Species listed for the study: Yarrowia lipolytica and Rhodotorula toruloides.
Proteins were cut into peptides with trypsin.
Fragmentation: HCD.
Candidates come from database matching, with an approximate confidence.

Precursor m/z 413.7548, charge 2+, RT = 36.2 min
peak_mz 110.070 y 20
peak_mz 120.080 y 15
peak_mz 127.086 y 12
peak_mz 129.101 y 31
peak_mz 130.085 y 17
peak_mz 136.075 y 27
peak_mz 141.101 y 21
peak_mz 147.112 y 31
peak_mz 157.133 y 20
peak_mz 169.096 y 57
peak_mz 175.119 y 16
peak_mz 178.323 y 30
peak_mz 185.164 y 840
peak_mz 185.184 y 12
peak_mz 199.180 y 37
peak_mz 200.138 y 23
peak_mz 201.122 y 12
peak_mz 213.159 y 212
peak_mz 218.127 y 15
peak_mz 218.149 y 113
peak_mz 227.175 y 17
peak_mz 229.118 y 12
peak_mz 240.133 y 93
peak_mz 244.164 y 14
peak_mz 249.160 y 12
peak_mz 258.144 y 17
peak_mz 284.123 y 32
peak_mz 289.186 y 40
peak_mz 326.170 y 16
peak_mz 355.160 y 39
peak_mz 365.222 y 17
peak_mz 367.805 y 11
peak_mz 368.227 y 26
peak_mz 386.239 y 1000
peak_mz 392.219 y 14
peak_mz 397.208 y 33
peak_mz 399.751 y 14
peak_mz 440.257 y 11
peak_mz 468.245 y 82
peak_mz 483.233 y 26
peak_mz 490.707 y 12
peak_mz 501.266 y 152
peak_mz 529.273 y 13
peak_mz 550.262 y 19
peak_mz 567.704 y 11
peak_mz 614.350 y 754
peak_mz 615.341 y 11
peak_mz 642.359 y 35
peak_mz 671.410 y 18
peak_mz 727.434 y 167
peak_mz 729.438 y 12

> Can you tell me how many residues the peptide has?
8 residues.

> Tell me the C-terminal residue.
K (lysine).

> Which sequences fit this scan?
VIIDPAAK
Confidence in the match: confident, 99%
Other contenders: none

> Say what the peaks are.
129.101,y1-H2O+
130.085,y1-NH3+
141.101,internal PA-CO
147.112,y1+
169.096,internal PA
185.164,a2+
199.180,internal II-CO
200.138,y2-H2O+
201.122,y2-NH3+
213.159,b2+
218.149,y2+
227.175,internal II
229.118,internal ID
240.133,internal PAA
284.123,internal DPA
289.186,y3+
326.170,internal IDP
355.160,internal DPAA
368.227,y4-H2O+
386.239,y4+
397.208,internal IDPA
501.266,y5+
614.350,y6+
727.434,y7+

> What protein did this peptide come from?
TATA-binding protein-associated factor mot1 (FGENESH: predicted gene_1.580, A0A0K3C4Z0, Rhodotorula toruloides), residues 431 to 438 (other genes whose proteins hold it: 2).

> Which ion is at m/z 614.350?
Ion: y6+. m/z: 614.350. Corresponds to the last 6 residues (IDPAAK), charge 1+.

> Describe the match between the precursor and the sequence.
m/z calculated: 413.7553. Resulting error: -1.2 ppm.